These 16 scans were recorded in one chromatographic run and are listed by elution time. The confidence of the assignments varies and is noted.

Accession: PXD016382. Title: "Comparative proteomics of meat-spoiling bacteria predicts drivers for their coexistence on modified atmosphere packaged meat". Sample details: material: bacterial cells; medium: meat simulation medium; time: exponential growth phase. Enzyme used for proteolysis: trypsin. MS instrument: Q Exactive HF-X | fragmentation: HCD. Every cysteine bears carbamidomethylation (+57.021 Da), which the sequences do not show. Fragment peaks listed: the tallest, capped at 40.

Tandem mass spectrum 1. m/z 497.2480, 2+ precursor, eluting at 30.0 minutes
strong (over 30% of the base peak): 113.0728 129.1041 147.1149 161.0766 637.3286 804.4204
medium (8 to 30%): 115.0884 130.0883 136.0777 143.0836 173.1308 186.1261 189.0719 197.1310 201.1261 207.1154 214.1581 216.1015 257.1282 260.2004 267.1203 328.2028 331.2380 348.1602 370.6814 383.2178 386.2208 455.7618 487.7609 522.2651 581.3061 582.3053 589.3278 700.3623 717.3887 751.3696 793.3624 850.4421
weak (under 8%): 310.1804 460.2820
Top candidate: GMSQEEALK as its M+1 isotope, firm, 99%
Mods: none
Taxon: Carnobacterium maltaromaticum
Peaks accounted for:
- y1-H2O, 129.1041
- y1-NH3, 130.0883
- y1, 147.1149
- a2, 161.0766
- b2, 189.0719
- y2, 260.2004
- y3, 331.2380
- y4, 460.2820
- y5, 589.3278
- y6-NH3, 700.3623
- y6, 717.3887
- y7, 804.4204

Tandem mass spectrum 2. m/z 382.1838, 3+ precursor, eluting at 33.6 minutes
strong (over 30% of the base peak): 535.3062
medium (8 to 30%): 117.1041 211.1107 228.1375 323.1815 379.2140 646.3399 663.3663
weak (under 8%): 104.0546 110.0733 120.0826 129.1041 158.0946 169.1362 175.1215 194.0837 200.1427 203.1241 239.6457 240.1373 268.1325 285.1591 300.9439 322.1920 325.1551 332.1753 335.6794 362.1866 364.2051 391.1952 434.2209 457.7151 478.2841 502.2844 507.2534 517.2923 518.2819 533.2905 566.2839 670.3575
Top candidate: MVDEHVGW[Oxidation]R, tentative, 40%; alternatively other, tentative, 60%
Peaks accounted for:
- immonium M, 104.0546
- immonium H, 110.0733
- y1-NH3, 158.0946
- y1, 175.1215
- a2, 203.1241
- y5^2+, 335.6794
- y6-H2O^2+, 391.1952
- y3, 434.2209
- y7^2+, 457.7151
- y8^2+, 507.2534
- y4, 533.2905
- y5, 670.3575

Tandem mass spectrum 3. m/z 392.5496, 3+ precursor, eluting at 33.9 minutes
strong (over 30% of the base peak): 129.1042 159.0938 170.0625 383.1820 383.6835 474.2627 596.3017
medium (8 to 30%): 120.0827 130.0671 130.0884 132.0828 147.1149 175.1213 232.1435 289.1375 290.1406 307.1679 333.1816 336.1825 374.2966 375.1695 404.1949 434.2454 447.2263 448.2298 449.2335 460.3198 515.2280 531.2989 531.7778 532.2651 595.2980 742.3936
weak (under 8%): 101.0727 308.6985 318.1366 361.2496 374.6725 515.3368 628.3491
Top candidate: ASKFPLQGN[Deamidated]GR, good, 85%; alternatively other, speculative, 15%
Mods: deamidation on N9
Precursor error: +14.9 ppm
Taxon: Carnobacterium maltaromaticum
Peaks accounted for:
- immonium Q, 101.0727
- immonium F, 120.0827
- y1, 175.1213
- y2, 232.1435
- y4, 404.1949
- b4, 434.2454
- y5-NH3, 515.2280
- b5, 531.2989
- y7, 742.3936

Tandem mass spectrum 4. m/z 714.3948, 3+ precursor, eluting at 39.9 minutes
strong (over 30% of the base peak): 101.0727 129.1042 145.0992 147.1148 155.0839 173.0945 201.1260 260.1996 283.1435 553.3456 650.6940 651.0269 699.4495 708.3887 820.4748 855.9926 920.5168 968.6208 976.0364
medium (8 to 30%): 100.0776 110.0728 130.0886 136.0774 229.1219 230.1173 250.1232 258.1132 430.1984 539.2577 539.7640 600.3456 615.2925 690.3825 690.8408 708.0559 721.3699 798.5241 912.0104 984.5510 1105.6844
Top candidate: ATQEAYNKEHGIVPQTIIK as its M+1 isotope, firm, 99%
Mods: none
Taxon: Carnobacterium maltaromaticum
Peaks accounted for:
- immonium Q, 101.0727
- immonium H, 110.0728
- y1-H2O, 129.1042
- y1-NH3, 130.0886
- immonium Y, 136.0774
- a2, 145.0992
- y1, 147.1148
- b2-H2O, 155.0839
- b2, 173.0945
- int. TQ, 230.1173
- int. QE, 258.1132
- y2, 260.1996
- b3-H2O, 283.1435
- b4, 430.1984
- y10^2+, 553.3456
- b11^2+, 615.2925
- y18^3+, 690.3825
- y6, 699.4495
- prec-H2O^3+, 708.0559
- prec-NH3^3+, 708.3887
- b13^2+, 721.3699
- y7, 798.5241
- y14^2+, 820.4748
- y15^2+, 855.9926
- y16-NH3^2+, 912.0104
- y16^2+, 920.5168
- y9, 968.6208
- y17-NH3^2+, 976.0364
- y17^2+, 984.5510
- y10, 1105.6844

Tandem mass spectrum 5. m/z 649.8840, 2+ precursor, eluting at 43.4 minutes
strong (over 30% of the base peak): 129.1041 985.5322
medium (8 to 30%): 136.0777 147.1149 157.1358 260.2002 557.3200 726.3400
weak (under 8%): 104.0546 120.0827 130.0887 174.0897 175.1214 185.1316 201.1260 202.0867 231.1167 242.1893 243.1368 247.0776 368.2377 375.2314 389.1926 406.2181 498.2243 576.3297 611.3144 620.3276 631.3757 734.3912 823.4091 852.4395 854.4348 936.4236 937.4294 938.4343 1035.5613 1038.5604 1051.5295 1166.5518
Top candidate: ALKPDDVAIDIK as its M+1 isotope, good, 85%; alternatively other, speculative, 15%
Mods: none
Taxon: Carnobacterium maltaromaticum
Peaks accounted for:
- y1-H2O, 129.1041
- y1-NH3, 130.0887
- y1, 147.1149
- a2, 157.1358
- b2, 185.1316
- y2-H2O, 242.1893
- y2, 260.2002
- y3, 375.2314
- int. PDDVA, 498.2243
- y10^2+, 557.3200
- b11^2+, 576.3297
- int. PDDVAI, 611.3144
- y9, 985.5322
- b10, 1038.5604

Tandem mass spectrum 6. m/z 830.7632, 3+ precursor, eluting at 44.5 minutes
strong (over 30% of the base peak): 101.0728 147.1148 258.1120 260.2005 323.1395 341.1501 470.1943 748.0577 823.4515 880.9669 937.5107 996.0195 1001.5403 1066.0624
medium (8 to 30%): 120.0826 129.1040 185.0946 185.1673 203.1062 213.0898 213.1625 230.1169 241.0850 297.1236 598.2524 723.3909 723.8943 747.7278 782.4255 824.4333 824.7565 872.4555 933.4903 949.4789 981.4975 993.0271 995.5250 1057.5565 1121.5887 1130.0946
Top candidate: ETQEQIDTVRENLEETKADLK as its M+1 isotope, firm, 99%
Mods: none
Taxon: Carnobacterium maltaromaticum
Peaks accounted for:
- immonium Q, 101.0728
- y1-H2O, 129.1040
- y1, 147.1148
- a2, 203.1062
- b2-H2O, 213.0898
- int. TQ, 230.1169
- int. QE, 258.1120
- y2, 260.2005
- b3-H2O, 341.1501
- b4-H2O, 470.1943
- b5-H2O, 598.2524
- y12^2+, 723.3909
- y12^2+ isotope, 723.8943
- y14^2+, 823.4515
- prec-NH3^3+, 824.7565
- y15-NH3^2+, 872.4555
- y15^2+, 880.9669
- y16^2+, 937.5107
- y17-NH3^2+, 993.0271
- y17^2+, 1001.5403
- y18-NH3^2+, 1057.5565
- y18^2+, 1066.0624
- y19-NH3^2+, 1121.5887
- y19^2+, 1130.0946

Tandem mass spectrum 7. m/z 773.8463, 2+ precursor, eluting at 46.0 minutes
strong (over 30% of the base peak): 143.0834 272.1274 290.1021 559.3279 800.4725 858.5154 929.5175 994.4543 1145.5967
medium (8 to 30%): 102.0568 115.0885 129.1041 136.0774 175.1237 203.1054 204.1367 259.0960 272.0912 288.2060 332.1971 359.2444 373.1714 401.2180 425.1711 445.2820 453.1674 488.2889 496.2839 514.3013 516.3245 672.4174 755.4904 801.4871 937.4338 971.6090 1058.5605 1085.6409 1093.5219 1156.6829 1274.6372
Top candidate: SSDYVGPDMTNFGR as its M+1 isotope, good, 90%
Mods: none
Taxon: Carnobacterium maltaromaticum
Peaks accounted for:
- immonium Y, 136.0774
- y1, 175.1237
- b3-H2O, 272.0912
- b3, 290.1021
- a4, 425.1711
- b4, 453.1674
- y8, 937.4338
- y9, 994.4543
- y10, 1093.5219

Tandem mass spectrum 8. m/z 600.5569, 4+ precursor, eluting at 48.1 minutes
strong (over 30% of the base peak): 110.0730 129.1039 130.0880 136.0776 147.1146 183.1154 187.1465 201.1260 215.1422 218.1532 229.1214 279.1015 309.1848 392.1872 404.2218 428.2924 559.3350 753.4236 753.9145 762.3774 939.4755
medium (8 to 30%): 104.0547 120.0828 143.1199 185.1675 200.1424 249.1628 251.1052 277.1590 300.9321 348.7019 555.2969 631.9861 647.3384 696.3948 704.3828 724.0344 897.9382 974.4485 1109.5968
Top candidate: IDYIVHQM[Oxidation]AMAGLDQHMPLAK as its M+1 isotope, tentative, 55%; alternatively IDYIVHQMAM[Oxidation]AGLDQHMPLAK as its M+1 isotope, tentative, 45%
The doubt is over which residue is modified.
Taxon: Carnobacterium maltaromaticum
Peaks accounted for (top candidate):
- immonium M, 104.0547
- immonium H, 110.0730
- y1-H2O, 129.1039
- y1-NH3, 130.0880
- immonium Y, 136.0776
- y1, 147.1146
- y2-H2O, 200.1424
- a2, 201.1260
- y2, 218.1532
- b2, 229.1214
- int. YI-CO, 249.1628
- int. DY-CO, 251.1052
- int. YI, 277.1590
- int. DY, 279.1015
- y6^2+, 348.7019
- b3, 392.1872
- y7-NH3^2+, 404.2218
- y4, 428.2924
- y10^2+, 555.2969
- y5, 559.3350
- y17^3+, 631.9861
- y12-H2O^2+, 647.3384
- y6, 696.3948
- y19^3+, 724.0344
- y20^3+, 762.3774
- y16^2+, 897.9382
- y8, 939.4755
- y10, 1109.5968

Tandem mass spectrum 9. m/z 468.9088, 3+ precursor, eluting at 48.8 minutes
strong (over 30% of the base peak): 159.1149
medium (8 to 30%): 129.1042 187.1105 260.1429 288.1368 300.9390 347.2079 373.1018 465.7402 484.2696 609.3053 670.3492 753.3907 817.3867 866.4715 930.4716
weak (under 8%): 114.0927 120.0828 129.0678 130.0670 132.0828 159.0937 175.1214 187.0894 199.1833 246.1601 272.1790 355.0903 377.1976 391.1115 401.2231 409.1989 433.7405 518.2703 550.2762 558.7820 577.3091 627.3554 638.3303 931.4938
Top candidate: SVTWLM[Oxidation]WHTAR as its M+1 isotope, firm, 99%
Mods: oxidation on M6
Taxon: Carnobacterium maltaromaticum
Peaks accounted for:
- immonium W, 159.0937
- a2, 159.1149
- y1, 175.1214
- b2, 187.1105
- y2, 246.1601
- int. TW-CO, 260.1429
- int. TW, 288.1368
- y3, 347.2079
- y6-CH4SO^2+, 377.1976
- int. TWL, 401.2231
- y6^2+, 409.1989
- y7-CH4SO^2+, 433.7405
- y7^2+, 465.7402
- y4, 484.2696
- y8^2+, 558.7820
- y9-CH4SO^2+, 577.3091
- y9^2+, 609.3053
- y5, 670.3492
- y6-CH4SO, 753.3907
- y6, 817.3867
- y7-CH4SO, 866.4715
- y7, 930.4716

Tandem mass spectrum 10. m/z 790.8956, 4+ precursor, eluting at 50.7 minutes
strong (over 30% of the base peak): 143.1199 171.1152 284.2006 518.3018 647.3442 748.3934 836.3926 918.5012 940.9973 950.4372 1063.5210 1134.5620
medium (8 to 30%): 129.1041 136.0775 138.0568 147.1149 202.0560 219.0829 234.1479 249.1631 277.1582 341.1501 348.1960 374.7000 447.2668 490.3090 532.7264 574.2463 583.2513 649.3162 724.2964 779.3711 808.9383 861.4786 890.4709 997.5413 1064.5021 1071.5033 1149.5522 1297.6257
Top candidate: AM[Oxidation]DDKFPGGETLTYGLKEDGVGITEGNLSK as its M+2 isotope, firm, 99%
Mods: oxidation on M2
Taxon: Carnobacterium maltaromaticum
Peaks accounted for:
- y1-H2O, 129.1041
- immonium Y, 136.0775
- int. GL-CO, 143.1199
- y1, 147.1149
- int. GL, 171.1152
- b2, 219.0829
- y2, 234.1479
- int. PGGE, 341.1501
- y7^2+, 374.7000
- y5, 518.3018
- b10^2+, 532.7264
- b11-H2O^2+, 574.2463
- b11^2+, 583.2513
- y6, 647.3442
- y7, 748.3934
- y16^2+, 808.9383
- y8, 861.4786
- y17^2+, 890.4709
- y9, 918.5012
- y18^2+, 940.9973
- y19^2+, 997.5413
- b20^2+, 1071.5033
- b22^2+, 1149.5522

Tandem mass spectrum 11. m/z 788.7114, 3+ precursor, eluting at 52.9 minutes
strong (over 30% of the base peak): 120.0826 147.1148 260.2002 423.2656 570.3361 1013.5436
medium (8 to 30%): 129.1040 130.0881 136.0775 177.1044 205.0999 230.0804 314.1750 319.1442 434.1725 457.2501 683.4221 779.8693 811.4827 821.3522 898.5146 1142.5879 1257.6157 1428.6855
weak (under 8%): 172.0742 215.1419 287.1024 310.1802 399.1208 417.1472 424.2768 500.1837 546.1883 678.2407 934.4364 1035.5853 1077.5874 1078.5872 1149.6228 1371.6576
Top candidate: M[Oxidation]QHFNFLTQEEENQIFYK as its M+2 isotope, good, 90%
Mods: oxidation on M1
Taxon: Carnobacterium maltaromaticum
Peaks accounted for:
- immonium F, 120.0826
- y1-H2O, 129.1040
- y1-NH3, 130.0881
- immonium Y, 136.0775
- y1, 147.1148
- y2, 310.1802
- y3, 457.2501
- y4, 570.3361
- b6, 821.3522
- b7, 934.4364
- y11, 1428.6855

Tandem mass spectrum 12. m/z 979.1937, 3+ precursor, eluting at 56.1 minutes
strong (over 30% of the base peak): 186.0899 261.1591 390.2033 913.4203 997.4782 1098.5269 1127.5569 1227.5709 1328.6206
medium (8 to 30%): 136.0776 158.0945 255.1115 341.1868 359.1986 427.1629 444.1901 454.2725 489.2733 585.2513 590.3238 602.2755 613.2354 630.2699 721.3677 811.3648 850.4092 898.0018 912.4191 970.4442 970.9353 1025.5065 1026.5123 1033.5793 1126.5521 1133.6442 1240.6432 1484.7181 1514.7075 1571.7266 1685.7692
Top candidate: no confident match

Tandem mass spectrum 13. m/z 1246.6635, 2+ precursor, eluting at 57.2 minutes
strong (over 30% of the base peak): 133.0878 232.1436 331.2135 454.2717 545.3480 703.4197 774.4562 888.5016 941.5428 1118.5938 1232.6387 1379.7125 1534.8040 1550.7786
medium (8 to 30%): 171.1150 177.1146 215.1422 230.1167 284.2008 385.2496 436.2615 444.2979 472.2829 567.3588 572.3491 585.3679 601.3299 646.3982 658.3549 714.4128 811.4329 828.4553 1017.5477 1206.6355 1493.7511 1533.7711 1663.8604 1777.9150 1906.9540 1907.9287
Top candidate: AVITSLENLGNFNTENAGTTIVRG as its M+1 isotope, firm, 99%
Mods: none
Taxon: Carnobacterium maltaromaticum
Peaks accounted for:
- b2, 171.1150
- int. IT, 215.1422
- int. AGT, 230.1167
- y2, 232.1436
- b3, 284.2008
- y3, 331.2135
- b4, 385.2496
- y4, 444.2979
- b5-H2O, 454.2717
- b5, 472.2829
- y5, 545.3480
- b6-H2O, 567.3588
- b6, 585.3679
- y6, 646.3982
- y7, 703.4197
- b7, 714.4128
- y8, 774.4562
- b8-NH3, 811.4329
- b8, 828.4553
- y9, 888.5016
- b9, 941.5428
- y10, 1017.5477
- y11, 1118.5938
- y12, 1232.6387
- y13, 1379.7125
- y14, 1493.7511
- y15, 1550.7786
- y16, 1663.8604
- y17, 1777.9150
- y18, 1906.9540

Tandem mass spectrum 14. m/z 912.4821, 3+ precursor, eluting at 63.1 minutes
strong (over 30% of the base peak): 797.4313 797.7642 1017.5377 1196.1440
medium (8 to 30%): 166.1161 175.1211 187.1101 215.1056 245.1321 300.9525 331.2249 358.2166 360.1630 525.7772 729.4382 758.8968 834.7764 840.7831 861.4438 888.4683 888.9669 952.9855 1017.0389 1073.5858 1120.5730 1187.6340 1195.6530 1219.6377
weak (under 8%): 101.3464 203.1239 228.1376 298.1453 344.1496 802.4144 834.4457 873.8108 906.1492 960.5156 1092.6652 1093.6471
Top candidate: DVEPFLKENAAQIIDYVVENDRR as its M+2 isotope, good, 90%
Mods: none
Taxon: Carnobacterium maltaromaticum
Peaks accounted for:
- y2^2+, 166.1161
- y1, 175.1211
- a2, 187.1101
- b2, 215.1056
- y2, 331.2249
- b3, 344.1496
- int. PFL, 358.2166
- y8^2+, 525.7772
- y20^3+, 797.4313
- y20^3+ isotope, 797.7642
- y15^2+, 888.4683
- y15^2+ isotope, 888.9669
- y16^2+, 952.9855
- y17^2+, 1017.0389
- y17^2+ isotope, 1017.5377
- y18^2+, 1073.5858
- y20^2+, 1195.6530

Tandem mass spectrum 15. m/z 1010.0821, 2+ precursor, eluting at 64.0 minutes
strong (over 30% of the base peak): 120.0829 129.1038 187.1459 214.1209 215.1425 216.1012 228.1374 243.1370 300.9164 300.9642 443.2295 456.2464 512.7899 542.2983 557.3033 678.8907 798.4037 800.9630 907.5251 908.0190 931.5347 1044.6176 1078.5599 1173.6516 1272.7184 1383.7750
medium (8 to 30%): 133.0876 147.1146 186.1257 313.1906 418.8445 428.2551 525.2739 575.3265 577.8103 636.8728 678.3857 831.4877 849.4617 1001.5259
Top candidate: TIVNFKDIIEVTNLNVVS as its M+1 isotope, good, 90%
Mods: none
Taxon: Carnobacterium maltaromaticum
Peaks accounted for:
- immonium F, 120.0829
- int. VN-CO, 186.1257
- a2, 187.1459
- int. VN, 214.1209
- b2, 215.1425
- int. TN, 216.1012
- int. NL, 228.1374
- int. IE, 243.1370
- int. NVV, 313.1906
- b4, 428.2551
- int. TNLN, 443.2295
- b5-H2O, 557.3033
- b5, 575.3265
- b11^2+, 636.8728
- b12-H2O^2+, 678.3857
- b12-NH3^2+, 678.8907
- b14^2+, 800.9630
- b15-NH3^2+, 849.4617
- b16^2+, 907.5251
- b16^2+ isotope, 908.0190
- b8, 931.5347
- b9, 1044.6176
- b10, 1173.6516
- b11, 1272.7184

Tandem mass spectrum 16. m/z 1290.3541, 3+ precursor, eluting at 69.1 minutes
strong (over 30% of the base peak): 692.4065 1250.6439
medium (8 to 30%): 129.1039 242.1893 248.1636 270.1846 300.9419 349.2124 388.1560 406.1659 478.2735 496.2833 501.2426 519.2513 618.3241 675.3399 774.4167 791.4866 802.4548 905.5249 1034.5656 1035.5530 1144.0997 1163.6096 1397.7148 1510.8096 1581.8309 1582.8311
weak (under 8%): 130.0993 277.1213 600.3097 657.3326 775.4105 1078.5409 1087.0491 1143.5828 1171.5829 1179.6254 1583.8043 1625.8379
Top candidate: EFELVGVLDPFAKEENINQLALFSEENVPVFTTK as its M+2 isotope, fair, 65%; alternatively EFELVGVLDPFAKEENIN[Deamidated]QLALFSEENVPVFTTK as its M+1 isotope, speculative, 15%; alternatively EFELVGVLDPFAKEEN[Deamidated]INQLALFSEENVPVFTTK as its M+1 isotope, speculative, 15%
The extra dalton could be deamidation or an isotope peak.
Taxon: Carnobacterium maltaromaticum
Peaks accounted for (top candidate):
- y1-H2O, 129.1039
- y2, 248.1636
- int. LVG, 270.1846
- b2, 277.1213
- y3, 349.2124
- b3-H2O, 388.1560
- b3, 406.1659
- y4-H2O, 478.2735
- y4, 496.2833
- b4-H2O, 501.2426
- b4, 519.2513
- b5-H2O, 600.3097
- b5, 618.3241
- b6-H2O, 657.3326
- b6, 675.3399
- y6, 692.4065
- b7, 774.4167
- y8, 905.5249
- y9, 1034.5656
- b19-NH3^2+, 1078.5409
- b19^2+, 1087.0491
- y10, 1163.6096
- y11, 1250.6439
- y12, 1397.7148
- y13, 1510.8096
- y14, 1581.8309
- y14 isotope, 1582.8311